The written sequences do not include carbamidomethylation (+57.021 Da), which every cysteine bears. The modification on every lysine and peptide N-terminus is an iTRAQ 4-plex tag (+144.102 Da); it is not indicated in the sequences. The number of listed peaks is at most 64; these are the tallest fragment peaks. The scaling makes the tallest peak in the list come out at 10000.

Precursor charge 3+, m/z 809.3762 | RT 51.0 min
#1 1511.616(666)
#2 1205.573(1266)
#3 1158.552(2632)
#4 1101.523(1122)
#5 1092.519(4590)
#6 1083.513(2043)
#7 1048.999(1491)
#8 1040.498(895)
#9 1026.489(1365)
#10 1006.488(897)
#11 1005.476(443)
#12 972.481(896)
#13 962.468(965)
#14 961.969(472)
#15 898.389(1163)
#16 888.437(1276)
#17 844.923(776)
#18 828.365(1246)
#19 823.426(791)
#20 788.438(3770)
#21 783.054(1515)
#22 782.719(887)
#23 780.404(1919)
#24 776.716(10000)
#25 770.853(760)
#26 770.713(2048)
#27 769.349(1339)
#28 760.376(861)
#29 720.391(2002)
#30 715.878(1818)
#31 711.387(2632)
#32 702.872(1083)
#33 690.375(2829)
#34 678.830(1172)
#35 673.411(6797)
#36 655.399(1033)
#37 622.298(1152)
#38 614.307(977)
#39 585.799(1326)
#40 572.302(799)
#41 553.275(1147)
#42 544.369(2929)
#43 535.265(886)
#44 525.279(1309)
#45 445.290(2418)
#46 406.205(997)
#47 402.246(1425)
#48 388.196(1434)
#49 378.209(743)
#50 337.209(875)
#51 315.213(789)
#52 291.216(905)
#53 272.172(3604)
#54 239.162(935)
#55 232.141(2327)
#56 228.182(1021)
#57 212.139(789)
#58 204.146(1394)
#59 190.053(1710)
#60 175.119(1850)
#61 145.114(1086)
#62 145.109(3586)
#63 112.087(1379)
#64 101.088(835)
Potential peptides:
- SSSFSEEKGES[+79.9663]DDEKPR	secure, 99%
Modifications: phosphorylation on S11; Formula: C89[13C]9H157N25[15N]3O41P; Taxon: Mus musculus; Precursor neutral mass: 2425.107 Da; Order taken from the database: S5-E6, S11-D12
Fragment ions: 112.087 = imm(R-NH3), 145.109 = whole tag, 175.119 = y1, 204.146 = a1, 232.141 = b1, 272.172 = y2, 337.209 = y4++, 378.209 = a3, 388.196 = b3-H2O, 402.246 = int(EK), 406.205 = b3, 525.279 = a4, 535.265 = b4-H2O, 544.369 = y3, 553.275 = b4, 585.799 = b8++, 614.307 = b9++, 622.298 = b5-H2O, 655.399 = y4-H2O, 673.411 = y4, 678.830 = b10++, 715.878 = y10-H3PO4++, 769.349 = b6, 770.853 = b12-H3PO4++, 776.716 = precursor-H3PO4+++, 780.404 = y11-H3PO4++, 788.438 = y5, 828.365 = b13-H3PO4++, 844.923 = y12-H3PO4++, 888.437 = y13-H3PO4++, 898.389 = b7, 961.969 = y14-H3PO4++, 962.468 = y14-H3PO4++ isotope, 972.481 = y7-H3PO4, 1048.999 = y16-H3PO4++, 1101.523 = y8-H3PO4, 1158.552 = y9-H3PO4

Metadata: organism=Mus musculus. The proteins had been digested by trypsin. What were the spectra measured on? Q Exactive.